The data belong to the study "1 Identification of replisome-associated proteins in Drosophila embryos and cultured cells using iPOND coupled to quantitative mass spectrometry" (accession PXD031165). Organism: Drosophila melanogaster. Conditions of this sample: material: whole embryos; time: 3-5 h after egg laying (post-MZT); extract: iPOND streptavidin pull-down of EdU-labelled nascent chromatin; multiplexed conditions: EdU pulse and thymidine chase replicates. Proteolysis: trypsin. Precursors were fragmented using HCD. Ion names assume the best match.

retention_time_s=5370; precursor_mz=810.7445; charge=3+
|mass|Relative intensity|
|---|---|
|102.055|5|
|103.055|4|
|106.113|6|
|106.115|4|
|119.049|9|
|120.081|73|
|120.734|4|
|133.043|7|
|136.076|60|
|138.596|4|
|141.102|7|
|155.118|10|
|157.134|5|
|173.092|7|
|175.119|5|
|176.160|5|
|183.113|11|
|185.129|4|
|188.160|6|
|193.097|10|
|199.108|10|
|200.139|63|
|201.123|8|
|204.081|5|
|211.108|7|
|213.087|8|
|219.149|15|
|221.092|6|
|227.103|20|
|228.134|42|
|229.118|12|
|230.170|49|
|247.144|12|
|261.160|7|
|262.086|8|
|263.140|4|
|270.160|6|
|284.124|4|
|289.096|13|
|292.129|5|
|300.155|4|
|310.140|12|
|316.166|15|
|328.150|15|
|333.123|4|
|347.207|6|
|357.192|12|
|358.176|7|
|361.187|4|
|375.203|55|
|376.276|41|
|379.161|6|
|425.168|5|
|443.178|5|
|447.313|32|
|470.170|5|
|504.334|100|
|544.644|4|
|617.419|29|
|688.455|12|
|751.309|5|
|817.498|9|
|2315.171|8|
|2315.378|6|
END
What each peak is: y3+ at 504.334, imm F at 120.081, a2+ at 200.139, imm Y at 136.076, b3+ at 375.203, whole tag at 230.170, b2+ at 228.134, y1+ at 376.276, y2+ at 447.313, y4+ at 617.419, int(PE) at 227.103, int(FV-CO) at 219.149, int(PET) at 328.150, int(C(+57.02)AG) at 289.096, int(VE) at 229.118, int(PET-H2O) at 310.140, y5+ at 688.455, int(FV) at 247.144, b3-H2O+ at 357.192, int(PE-CO) at 199.108, int(GY-CO) at 193.097, y6+ at 817.498, int(VE-CO) at 201.123, int(DP) at 213.087, int(TC(+57.02)) at 262.086, imm C(cam) at 133.043, int(LF) at 261.160, b3-NH3+ at 358.176, b2-NH3+ at 211.108, int(GY) at 221.092, a3+ at 347.207, int(AGY) at 292.129, imm E at 102.055, int(DPET) at 443.178, int(AI-CO) at 157.134, int(TC(+57.02)A) at 333.123, int(VEA) at 300.155, int(AI) at 185.129, int(YV) at 263.140
Peptide call: NLFVFDPETC(+57.02)AGYVEAIGAK(+229.16) 90%
Modifications: carbamidomethylation on C10 and a TMT 6/10/11-plex tag on K20
Molecular formula: C108[13C]4H169N24[15N]O33S
Theoretical neutral mass: 2429.2140 Da
Mass error: -1.0 ppm
Neutral mass: 2429.212 Da